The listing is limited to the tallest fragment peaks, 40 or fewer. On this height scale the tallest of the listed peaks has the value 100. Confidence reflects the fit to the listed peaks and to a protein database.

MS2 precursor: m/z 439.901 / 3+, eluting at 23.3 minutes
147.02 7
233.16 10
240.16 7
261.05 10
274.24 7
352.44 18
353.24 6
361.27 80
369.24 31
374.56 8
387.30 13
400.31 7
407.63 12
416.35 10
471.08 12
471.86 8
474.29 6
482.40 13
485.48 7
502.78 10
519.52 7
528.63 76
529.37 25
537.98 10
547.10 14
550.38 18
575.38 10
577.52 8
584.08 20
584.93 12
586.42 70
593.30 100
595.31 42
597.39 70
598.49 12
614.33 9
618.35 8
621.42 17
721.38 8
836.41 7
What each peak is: 147.02 [y1]; 274.24 [y4^2]; 361.27 [y5^2]; 369.24 [b3]; 400.31 [y3-18]; 482.40 [b4]; 528.63 [b8^2]; 547.10 [y4]; 577.52 [b9-18^2]; 586.42 [b9^2]; 597.39 [b5]; 598.49 [b5 M+1]; 721.38 [y5]; 836.41 [y6]
Sequences that fit:
#1 RVILDC[+71.0371]ERDK [85%]
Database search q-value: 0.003
Observed mass: 1316.681 Da

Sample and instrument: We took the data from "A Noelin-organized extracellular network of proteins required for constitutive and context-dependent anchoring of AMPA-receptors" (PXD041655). Organisms in this study: Mus musculus and Rattus norvegicus. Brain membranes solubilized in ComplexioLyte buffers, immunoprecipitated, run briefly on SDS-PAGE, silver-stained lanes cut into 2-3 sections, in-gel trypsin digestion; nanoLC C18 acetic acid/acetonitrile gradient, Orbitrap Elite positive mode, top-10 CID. Protease for the digest: trypsin. The peptide ions were fragmented by CID. Low-resolution MS/MS; allow 0.5 m/z on fragment masses.